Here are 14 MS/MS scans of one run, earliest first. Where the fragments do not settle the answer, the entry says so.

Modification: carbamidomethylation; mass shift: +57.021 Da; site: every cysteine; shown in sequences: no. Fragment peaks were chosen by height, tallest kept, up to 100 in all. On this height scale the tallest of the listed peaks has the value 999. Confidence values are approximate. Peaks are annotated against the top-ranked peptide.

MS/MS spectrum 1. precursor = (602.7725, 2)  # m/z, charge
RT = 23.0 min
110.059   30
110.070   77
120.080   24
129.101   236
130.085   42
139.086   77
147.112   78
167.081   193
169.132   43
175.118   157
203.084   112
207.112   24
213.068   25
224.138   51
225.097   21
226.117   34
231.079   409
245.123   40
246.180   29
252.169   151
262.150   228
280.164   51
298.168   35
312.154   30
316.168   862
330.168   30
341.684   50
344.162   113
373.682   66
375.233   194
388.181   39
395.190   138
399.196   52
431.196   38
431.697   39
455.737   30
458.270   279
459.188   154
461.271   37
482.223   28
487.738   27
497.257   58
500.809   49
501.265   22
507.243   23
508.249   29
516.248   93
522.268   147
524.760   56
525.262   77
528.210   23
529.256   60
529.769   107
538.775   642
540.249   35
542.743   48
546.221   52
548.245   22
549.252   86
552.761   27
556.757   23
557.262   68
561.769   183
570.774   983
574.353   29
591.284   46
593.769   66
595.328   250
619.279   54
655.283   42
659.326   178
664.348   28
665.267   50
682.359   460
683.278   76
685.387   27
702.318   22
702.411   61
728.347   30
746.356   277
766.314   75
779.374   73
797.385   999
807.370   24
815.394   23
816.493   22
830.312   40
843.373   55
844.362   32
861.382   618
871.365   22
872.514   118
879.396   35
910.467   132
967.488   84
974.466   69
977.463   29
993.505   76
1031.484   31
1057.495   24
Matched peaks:
  175.118 y1
  262.150 y2
  375.233 y3
  522.268 y4
  659.326 y5
  330.168 y5^2
  746.356 y6
  373.682 y6^2
  861.382 y7
  431.196 y7^2
  974.466 y8
  487.738 y8^2
  1031.484 y9
  516.248 y9^2
  231.079 b2
  344.162 b3
  459.188 b4
  546.221 b5
  683.278 b6
  830.312 b7
  245.123 y2-NH3
  458.270 y4-CH4SO
  595.328 y5-CH4SO
  298.168 y5-CH4SO^2
  682.359 y6-CH4SO
  728.347 y6-H2O
  341.684 y6-CH4SO^2
  797.385 y7-CH4SO
  843.373 y7-H2O
  844.362 y7-NH3
  399.196 y7-CH4SO^2
  910.467 y8-CH4SO
  455.737 y8-CH4SO^2
  967.488 y9-CH4SO
  507.243 y9-H2O^2
  213.068 b2-H2O
  528.210 b5-H2O
  665.267 b6-H2O
  766.314 b7-CH4SO
  879.396 b8-CH4SO
  203.084 a2
  316.168 a3
  655.283 a6
  570.774 p-CH4SO^2
  593.769 p-H2O^2
  110.070 Imm-H
  431.697 y7^2 iso1
Proposed peptide: (ac)-MGIDSHM(ox)ISR (prob. 90%)

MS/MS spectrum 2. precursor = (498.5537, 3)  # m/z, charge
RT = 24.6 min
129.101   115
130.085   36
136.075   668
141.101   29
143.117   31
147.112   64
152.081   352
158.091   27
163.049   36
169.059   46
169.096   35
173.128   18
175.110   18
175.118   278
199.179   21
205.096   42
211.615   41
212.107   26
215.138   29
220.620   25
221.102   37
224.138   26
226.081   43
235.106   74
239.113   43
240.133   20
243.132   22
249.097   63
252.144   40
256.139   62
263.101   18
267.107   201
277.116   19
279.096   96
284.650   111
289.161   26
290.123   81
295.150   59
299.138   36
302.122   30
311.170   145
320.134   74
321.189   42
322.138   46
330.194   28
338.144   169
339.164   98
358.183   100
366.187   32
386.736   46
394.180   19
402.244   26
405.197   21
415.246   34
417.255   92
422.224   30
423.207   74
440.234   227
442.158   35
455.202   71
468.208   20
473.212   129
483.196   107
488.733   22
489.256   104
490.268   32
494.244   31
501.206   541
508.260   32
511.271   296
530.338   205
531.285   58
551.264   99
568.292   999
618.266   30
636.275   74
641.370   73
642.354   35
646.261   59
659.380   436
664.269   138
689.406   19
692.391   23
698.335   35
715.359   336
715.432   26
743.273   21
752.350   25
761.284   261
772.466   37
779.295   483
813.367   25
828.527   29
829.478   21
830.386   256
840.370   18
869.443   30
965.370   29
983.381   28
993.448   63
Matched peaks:
  175.118 y1
  440.234 y3
  220.620 y3^2
  511.271 y4
  256.139 y4^2
  568.292 y5
  284.650 y5^2
  715.359 y6
  358.183 y6^2
  830.386 y7
  993.448 y8
  267.107 b2
  338.144 b3
  501.206 b4
  664.269 b5
  779.295 b6
  983.381 b8
  158.091 y1-NH3
  295.150 y2-NH3
  422.224 y3-H2O
  423.207 y3-NH3
  212.107 y3-NH3^2
  494.244 y4-NH3
  551.264 y5-NH3
  698.335 y6-NH3
  813.367 y7-NH3
  249.097 b2-H2O
  320.134 b3-H2O
  483.196 b4-H2O
  646.261 b5-H2O
  761.284 b6-H2O
  965.370 b8-H2O
  152.081 a1
  239.113 a2
  473.212 a4
  636.275 a5
  205.096 int(FG)
  235.106 int(AY)
  263.101 int(DF)
  279.096 int(YD)
  322.138 int(SAY)
  394.180 int(GAQH)
  442.158 int(YYD)
  136.075 Imm-Y
Proposed peptide: (ac)-HSAYYDFGAQHR (prob. 85%)

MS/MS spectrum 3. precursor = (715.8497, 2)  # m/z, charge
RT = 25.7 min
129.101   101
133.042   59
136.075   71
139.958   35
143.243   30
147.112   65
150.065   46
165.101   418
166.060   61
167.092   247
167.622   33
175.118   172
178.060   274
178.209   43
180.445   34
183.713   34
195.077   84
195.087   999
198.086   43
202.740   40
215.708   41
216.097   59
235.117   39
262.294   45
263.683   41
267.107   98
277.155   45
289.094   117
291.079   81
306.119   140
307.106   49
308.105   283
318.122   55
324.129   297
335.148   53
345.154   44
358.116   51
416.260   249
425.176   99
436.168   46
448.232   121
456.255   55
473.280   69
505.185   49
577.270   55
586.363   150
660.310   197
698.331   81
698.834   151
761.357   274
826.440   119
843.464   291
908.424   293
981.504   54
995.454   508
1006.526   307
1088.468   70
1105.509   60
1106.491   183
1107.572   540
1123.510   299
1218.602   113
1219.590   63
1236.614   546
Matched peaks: no assignments
Proposed peptide: no reliable match

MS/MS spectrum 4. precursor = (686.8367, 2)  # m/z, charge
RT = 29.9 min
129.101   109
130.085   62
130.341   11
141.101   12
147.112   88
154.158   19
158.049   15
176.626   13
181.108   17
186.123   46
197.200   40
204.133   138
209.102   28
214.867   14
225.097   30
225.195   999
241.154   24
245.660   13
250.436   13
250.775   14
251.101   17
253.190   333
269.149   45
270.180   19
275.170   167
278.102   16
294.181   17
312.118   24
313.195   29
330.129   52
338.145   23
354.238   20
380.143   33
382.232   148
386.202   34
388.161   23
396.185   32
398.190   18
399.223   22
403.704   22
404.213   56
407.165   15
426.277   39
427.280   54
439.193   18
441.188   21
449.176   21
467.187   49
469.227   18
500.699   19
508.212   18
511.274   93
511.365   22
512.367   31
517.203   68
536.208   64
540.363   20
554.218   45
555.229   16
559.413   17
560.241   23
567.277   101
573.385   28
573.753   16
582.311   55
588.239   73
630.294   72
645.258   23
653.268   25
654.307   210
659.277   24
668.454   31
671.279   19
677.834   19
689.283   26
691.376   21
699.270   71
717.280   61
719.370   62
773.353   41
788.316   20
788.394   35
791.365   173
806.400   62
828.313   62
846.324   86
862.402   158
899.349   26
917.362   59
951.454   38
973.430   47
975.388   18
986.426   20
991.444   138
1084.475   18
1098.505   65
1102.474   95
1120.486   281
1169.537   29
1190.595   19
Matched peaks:
  147.112 y1
  204.133 y2
  275.170 y3
  404.213 y4
  567.277 y5
  654.307 y6
  791.365 y7
  396.185 y7^2
  862.402 y8
  991.444 y9
  1120.486 y10
  253.190 b2
  382.232 b3
  511.274 b4
  582.311 b5
  719.370 b6
  806.400 b7
  403.704 b7^2
  1098.505 b9
  1169.537 b10
  129.101 y1-H2O
  130.085 y1-NH3
  186.123 y2-H2O
  386.202 y4-H2O
  773.353 y7-H2O
  973.430 y9-H2O
  1102.474 y10-H2O
  788.394 b7-H2O
  951.454 b8-H2O
  225.195 a2
  354.238 a3
  691.376 a6
  677.834 p-H2O^2
  181.108 int(AH-CO)
  209.102 int(AH)
  225.097 int(HS)
  251.101 int(SY)
  312.118 int(EEA-H2O)
  330.129 int(EEA)
  338.145 int(EAH)
  380.143 int(SYE)
  388.161 int(HSY)
  467.187 int(EEAH)
  517.203 int(HSYE)
Proposed peptide: (+26)-LLEEAHSYEAGK (prob. 70%)

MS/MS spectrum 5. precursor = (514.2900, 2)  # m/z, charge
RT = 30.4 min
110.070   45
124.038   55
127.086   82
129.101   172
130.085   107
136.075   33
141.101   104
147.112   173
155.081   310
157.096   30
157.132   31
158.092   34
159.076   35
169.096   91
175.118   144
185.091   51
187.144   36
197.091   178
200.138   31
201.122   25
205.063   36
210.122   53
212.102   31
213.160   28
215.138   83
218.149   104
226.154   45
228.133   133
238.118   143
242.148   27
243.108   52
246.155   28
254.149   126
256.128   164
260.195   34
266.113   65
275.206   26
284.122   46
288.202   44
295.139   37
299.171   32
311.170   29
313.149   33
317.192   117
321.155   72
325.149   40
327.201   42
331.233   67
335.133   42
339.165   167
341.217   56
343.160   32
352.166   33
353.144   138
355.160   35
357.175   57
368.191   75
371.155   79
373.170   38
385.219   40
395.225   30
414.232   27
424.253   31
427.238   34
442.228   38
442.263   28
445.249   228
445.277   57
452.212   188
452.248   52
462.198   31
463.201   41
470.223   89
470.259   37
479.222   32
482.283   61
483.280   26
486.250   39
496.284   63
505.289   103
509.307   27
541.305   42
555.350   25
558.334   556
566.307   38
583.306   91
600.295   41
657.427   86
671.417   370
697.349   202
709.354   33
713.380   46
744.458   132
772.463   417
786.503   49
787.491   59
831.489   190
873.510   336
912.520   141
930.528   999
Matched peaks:
  175.118 y1
  246.155 y2
  317.192 y3
  445.249 y4
  558.334 y5
  671.417 y6
  772.463 y7
  873.510 y8
  930.528 y9
  155.081 b2
  256.128 b3
  357.175 b4
  470.259 b5
  158.092 y1-NH3
  427.238 y4-H2O
  541.305 y5-NH3
  912.520 y9-H2O
  238.118 b3-H2O
  339.165 b4-H2O
  452.248 b5-H2O
  127.086 a2
  228.133 a3
  442.263 a5
  505.289 p-H2O^2
  159.076 int(GT)
  187.144 int(TI-CO)
  215.138 int(TI)
  242.148 int(LQ)
Proposed peptide: PGTTILQAAR (prob. 90%)

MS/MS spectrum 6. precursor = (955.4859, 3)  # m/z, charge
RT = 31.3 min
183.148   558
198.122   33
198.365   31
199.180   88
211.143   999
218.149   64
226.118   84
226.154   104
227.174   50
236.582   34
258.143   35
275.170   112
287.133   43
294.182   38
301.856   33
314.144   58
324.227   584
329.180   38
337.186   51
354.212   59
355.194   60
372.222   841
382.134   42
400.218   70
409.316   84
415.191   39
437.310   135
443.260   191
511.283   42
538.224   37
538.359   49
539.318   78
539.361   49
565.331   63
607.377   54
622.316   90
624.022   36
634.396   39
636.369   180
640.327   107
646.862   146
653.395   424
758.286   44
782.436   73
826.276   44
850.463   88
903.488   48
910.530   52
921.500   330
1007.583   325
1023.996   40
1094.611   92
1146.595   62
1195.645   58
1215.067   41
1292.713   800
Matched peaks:
  218.149 y2
  275.170 y3
  372.222 y4
  443.260 y5
  653.395 y7
  782.436 y8
  910.530 y9
  1007.583 y10
  1094.611 y11
  1292.713 y13
  646.862 y13^2
  211.143 b2
  324.227 b3
  437.310 b4
  538.359 b5
  258.143 y3-NH3
  354.212 y4-H2O
  355.194 y4-NH3
  539.318 y6-NH3
  636.369 y7-NH3
  183.148 a2
  409.316 a4
  199.180 int(LI-CO)
  226.118 int(APG)
  226.154 int(PK)
  227.174 int(LI)
  287.133 int(TNA)
  314.144 int(NAQ)
  329.180 int(ITN)
  400.218 int(ITNA)
  415.191 int(TNAQ)
  511.283 int(PTSPK)
  565.331 int(PKEPI)
  640.327 int(PTSPKE)
Proposed peptide: PLIITNAQGSCGCTVPTSPKEPIAPGAK (prob. 99%)

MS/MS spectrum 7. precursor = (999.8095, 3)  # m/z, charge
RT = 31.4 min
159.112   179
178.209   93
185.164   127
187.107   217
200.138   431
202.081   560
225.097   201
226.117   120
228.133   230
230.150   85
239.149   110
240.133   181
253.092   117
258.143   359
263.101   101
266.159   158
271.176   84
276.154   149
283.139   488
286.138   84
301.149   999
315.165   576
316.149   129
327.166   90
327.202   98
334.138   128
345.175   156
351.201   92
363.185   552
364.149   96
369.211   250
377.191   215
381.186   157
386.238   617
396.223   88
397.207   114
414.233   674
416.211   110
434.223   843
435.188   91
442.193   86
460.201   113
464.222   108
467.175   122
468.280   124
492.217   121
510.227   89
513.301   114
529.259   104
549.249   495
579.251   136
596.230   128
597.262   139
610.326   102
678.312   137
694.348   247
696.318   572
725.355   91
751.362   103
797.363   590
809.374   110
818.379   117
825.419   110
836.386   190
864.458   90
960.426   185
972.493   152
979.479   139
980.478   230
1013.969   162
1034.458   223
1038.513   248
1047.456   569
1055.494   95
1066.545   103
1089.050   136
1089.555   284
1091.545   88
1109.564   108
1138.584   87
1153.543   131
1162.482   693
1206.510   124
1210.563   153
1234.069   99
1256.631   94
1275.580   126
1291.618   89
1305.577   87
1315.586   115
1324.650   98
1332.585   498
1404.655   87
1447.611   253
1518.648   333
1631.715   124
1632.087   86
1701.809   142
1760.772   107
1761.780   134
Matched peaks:
  276.154 y2
  363.185 y3
  434.223 y4
  549.249 y5
  696.318 y6
  797.363 y7
  960.426 y8
  1047.456 y9
  1162.482 y10
  1332.585 y12
  1447.611 y13
  1518.648 y14
  1760.772 y16
  187.107 b2
  301.149 b3
  414.233 b4
  513.301 b5
  972.493 b9
  1109.564 b10
  258.143 y2-H2O
  345.175 y3-H2O
  416.211 y4-H2O
  678.312 y6-H2O
  1234.069 y22-H2O^2
  283.139 b3-H2O
  396.223 b4-H2O
  397.207 b4-NH3
  1091.545 b10-H2O
  159.112 a2
  386.238 a4
  200.138 int(NL-CO)
  202.081 int(SN)
  225.097 int(N(deam)H-CO)
  228.133 int(NL)
  230.150 int(TK)
  253.092 int(N(deam)H)
  263.101 int(FD)
  266.159 int(HK)
  286.138 int(DGI)
  315.165 int(SNL)
  316.149 int(VDT)
  327.202 int(NLV)
  334.138 int(FDA)
  364.149 int(TFD)
  381.186 int(KN(deam)H)
  435.188 int(TFDA)
  460.201 int(DTKN(deam))
  467.175 int(DSYT)
  510.227 int(N(deam)HKE)
  1761.780 y16 iso1
Proposed peptide: VSNLVDTKN(deam)HKELADGIDSYTFDASEK (prob. 95%)

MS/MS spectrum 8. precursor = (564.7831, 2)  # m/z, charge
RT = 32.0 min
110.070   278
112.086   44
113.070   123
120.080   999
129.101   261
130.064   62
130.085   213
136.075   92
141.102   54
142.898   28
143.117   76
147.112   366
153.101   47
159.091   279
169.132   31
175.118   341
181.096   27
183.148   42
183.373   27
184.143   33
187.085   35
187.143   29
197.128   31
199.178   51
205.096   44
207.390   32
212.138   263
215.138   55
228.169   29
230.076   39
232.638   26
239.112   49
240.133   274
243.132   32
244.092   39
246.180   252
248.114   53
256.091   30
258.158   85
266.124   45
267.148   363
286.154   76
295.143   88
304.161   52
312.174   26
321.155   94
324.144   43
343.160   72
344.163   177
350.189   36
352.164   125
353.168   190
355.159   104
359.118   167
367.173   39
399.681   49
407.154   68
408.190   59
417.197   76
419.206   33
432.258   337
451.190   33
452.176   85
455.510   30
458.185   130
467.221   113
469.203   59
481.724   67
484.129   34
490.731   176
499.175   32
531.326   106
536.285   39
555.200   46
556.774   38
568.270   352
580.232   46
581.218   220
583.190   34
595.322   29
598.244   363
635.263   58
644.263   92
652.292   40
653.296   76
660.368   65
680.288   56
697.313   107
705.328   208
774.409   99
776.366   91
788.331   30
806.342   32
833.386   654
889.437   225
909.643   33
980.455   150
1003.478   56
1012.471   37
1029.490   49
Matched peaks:
  147.112 y1
  246.180 y2
  432.258 y3
  531.326 y4
  660.368 y5
  774.409 y6
  889.437 y7
  1003.478 y8
  240.133 b2
  355.159 b3
  469.203 b4
  598.244 b5
  697.313 b6
  129.101 y1-H2O
  130.085 y1-NH3
  228.169 y2-H2O
  451.190 b4-H2O
  452.176 b4-NH3
  580.232 b5-H2O
  581.218 b5-NH3
  680.288 b6-NH3
  212.138 a2
  343.160 int(NEV)
  359.118 int(DNE)
  458.185 int(DNEV)
  159.091 Imm-W
Proposed peptide: (+26)-VNDNEVWVK (prob. 85%)

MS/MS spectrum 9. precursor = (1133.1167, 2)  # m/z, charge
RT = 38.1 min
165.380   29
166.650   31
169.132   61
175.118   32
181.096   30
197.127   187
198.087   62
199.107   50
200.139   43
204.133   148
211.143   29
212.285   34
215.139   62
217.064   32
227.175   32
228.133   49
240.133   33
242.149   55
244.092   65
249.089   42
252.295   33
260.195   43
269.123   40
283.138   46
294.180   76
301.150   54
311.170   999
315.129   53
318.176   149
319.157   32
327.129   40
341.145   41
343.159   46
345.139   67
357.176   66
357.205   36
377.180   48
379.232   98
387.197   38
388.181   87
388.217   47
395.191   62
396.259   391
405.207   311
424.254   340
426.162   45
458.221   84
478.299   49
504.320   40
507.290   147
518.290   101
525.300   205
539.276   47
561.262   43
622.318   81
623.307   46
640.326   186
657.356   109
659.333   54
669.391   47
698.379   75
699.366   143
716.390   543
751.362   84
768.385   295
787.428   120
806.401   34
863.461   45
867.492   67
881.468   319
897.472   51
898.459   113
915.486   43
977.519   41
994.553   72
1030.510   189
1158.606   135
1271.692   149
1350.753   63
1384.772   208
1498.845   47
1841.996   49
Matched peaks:
  204.133 y2
  318.176 y3
  405.207 y4
  518.290 y5
  716.390 y7
  787.428 y8
  915.486 y9
  1030.510 y10
  1158.606 y11
  1271.692 y12
  1384.772 y13
  1841.996 y17
  197.127 b2
  311.170 b3
  424.254 b4
  525.300 b5
  640.326 b6
  768.385 b7
  881.468 b8
  994.553 b9
  1350.753 b12
  301.150 y3-NH3
  387.197 y4-H2O
  388.181 y4-NH3
  698.379 y7-H2O
  699.366 y7-NH3
  897.472 y9-H2O
  898.459 y9-NH3
  507.290 b5-H2O
  622.318 b6-H2O
  751.362 b7-NH3
  863.461 b8-H2O
  977.519 b9-NH3
  169.132 a2
  396.259 a4
  181.096 int(PT-H2O)
  199.107 int(PT)
  200.139 int(NI-CO)
  215.139 int(IT)
  227.175 int(II)
  228.133 int(NI)
  242.149 int(QI)
  244.092 int(DQ)
  315.129 int(DQA)
  327.129 int(TDQ-H2O)
  345.139 int(TDQ)
  357.176 int(DQI)
  458.221 int(ITDQ)
Proposed peptide: (+26)-LGNITDQIILKDQAPTISNGK (prob. 90%)

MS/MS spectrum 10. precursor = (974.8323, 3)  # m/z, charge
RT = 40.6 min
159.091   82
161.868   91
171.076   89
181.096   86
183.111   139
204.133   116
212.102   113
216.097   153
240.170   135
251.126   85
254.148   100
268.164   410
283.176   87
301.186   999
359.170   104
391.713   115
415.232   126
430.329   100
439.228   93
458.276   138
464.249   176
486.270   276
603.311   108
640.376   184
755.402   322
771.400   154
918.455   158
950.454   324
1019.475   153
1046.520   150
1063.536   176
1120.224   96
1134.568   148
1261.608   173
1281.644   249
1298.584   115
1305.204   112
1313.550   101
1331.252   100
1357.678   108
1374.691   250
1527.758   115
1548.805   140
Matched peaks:
  204.133 y2
  301.186 y3
  464.249 y4
  950.454 y9
  1063.536 y10
  1134.568 y11
  1281.644 y12
  1548.805 y15
  640.376 b6
  755.402 b7
  918.455 b8
  1046.520 b9
  1261.608 b11
  1374.691 b12
  283.176 y3-H2O
  439.228 b4-NH3
  1357.678 b12-NH3
  216.097 int(TN)
  268.164 int(IPG)
  415.232 int(PGIF)
  486.270 int(PGIFA)
Proposed peptide: KVNNALDYQTNIPGIFAIGDVNTYPGK (prob. 99%)

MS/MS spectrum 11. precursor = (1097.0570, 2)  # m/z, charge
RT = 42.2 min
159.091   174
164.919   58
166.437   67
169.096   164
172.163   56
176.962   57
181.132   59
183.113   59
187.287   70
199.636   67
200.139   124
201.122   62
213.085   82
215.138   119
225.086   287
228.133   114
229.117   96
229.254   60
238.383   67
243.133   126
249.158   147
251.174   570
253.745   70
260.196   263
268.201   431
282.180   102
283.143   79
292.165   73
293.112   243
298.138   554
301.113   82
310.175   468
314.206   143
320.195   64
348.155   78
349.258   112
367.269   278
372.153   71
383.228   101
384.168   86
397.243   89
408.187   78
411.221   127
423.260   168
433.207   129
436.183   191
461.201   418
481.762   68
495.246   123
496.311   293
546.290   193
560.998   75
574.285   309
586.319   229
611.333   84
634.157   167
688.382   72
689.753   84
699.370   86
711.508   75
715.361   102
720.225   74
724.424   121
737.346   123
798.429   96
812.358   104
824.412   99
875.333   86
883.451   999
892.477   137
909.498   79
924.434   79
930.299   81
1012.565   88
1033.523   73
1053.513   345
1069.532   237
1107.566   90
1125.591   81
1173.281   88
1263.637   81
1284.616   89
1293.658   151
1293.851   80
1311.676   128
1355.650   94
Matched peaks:
  310.175 y2
  423.260 y3
  586.319 y4
  715.361 y5
  883.451 y7
  1069.532 y8
  1284.616 y10
  1355.650 y11
  268.201 b2
  367.269 b3
  496.311 b4
  724.424 b6
  909.498 b8
  292.165 y2-H2O
  251.174 b2-NH3
  349.258 b3-H2O
  892.477 b8-NH3
  1107.566 b10-NH3
  298.138 int(PAE)
  301.113 int(DNA)
  461.201 int(PAEY)
  574.285 int(PAEYL)
  737.346 int(PAEYLY)
  159.091 Imm-W
Proposed peptide: (+26)-LKVELDNANTWPAEYLYK (prob. 85%)

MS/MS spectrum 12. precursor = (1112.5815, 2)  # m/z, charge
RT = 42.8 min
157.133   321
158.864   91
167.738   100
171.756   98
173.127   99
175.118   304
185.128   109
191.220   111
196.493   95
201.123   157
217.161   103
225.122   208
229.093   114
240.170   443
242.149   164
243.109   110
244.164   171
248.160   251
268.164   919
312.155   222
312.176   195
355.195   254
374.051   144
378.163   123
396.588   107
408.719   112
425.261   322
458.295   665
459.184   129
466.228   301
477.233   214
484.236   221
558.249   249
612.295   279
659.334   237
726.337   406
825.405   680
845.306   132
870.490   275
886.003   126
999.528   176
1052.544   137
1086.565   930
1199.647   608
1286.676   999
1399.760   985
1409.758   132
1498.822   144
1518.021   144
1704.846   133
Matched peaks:
  175.118 y1
  312.176 y2
  425.261 y3
  870.490 y7
  999.528 y8
  1086.565 y9
  1199.647 y10
  1286.676 y11
  1399.760 y12
  1498.822 y13
  268.164 b2
  355.195 b3
  484.236 b4
  612.295 b5
  726.337 b6
  825.405 b7
  466.228 b4-H2O
  240.170 a2
  157.133 int(AI-CO)
  173.127 int(LS-CO)
  185.128 int(AI)
  201.123 int(LS)
  243.109 int(QN)
  477.233 int(ISEF)
Proposed peptide: (+26)-IQSEQNVLSISEFNAIIHR (prob. 90%)

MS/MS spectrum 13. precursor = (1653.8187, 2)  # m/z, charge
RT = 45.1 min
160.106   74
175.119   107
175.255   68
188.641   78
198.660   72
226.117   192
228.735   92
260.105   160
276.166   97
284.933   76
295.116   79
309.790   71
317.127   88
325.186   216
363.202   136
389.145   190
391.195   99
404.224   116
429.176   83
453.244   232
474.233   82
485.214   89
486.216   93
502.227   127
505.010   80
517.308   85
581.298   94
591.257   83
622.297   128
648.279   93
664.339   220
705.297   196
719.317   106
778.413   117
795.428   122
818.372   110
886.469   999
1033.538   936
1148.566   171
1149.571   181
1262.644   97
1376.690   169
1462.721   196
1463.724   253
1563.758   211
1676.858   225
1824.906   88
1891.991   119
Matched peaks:
  175.119 y1
  276.166 y2
  404.224 y3
  517.308 y4
  886.469 y8
  1033.538 y9
  1148.566 y10
  1462.721 y13
  1563.758 y14
  1676.858 y15
  260.105 b2
  317.127 b3
  719.317 b7-H2O
  226.117 int(PQ)
  325.186 int(VPQ)
  391.195 int(GYGL)
  453.244 int(PQVQ)
  581.298 int(PQVQQ)
  1149.571 y10 iso1
  1463.724 y13 iso1
Proposed peptide: MQGYGLSVPQVQQTILTSNLDFPTGNIQTR (prob. 90%)

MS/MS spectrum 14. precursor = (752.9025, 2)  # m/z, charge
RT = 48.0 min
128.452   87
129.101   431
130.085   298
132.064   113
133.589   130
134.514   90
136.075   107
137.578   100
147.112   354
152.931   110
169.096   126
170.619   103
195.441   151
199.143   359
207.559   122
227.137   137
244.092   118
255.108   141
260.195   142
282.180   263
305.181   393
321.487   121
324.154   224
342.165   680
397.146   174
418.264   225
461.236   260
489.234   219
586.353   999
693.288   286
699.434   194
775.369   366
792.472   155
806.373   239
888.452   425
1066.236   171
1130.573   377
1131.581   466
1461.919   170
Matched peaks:
  147.112 y1
  305.181 y3
  418.264 y4
  586.353 y6
  699.434 y7
  227.137 b2
  342.165 b3
  489.234 b4
  693.288 b6
  806.373 b7
  129.101 y1-H2O
  130.085 y1-NH3
  324.154 b3-H2O
  199.143 a2
  461.236 a4
  169.096 int(PA)
  282.180 int(IPA)
Proposed peptide: (+26)-LSDFM(ox)GIIPAITGK (prob. 90%)

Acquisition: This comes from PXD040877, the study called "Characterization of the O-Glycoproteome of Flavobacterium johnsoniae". This one is from Flavobacterium johnsoniae UW101. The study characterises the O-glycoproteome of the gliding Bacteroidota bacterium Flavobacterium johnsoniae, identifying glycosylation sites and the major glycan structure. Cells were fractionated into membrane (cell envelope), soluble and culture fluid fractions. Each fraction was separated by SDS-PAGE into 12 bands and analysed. The sample: strain: UW101; material: soluble fraction; extract: SDS-PAGE gel bands, trypsin digest. The protease used was trypsin. Source instrument: Orbitrap Fusion Lumos.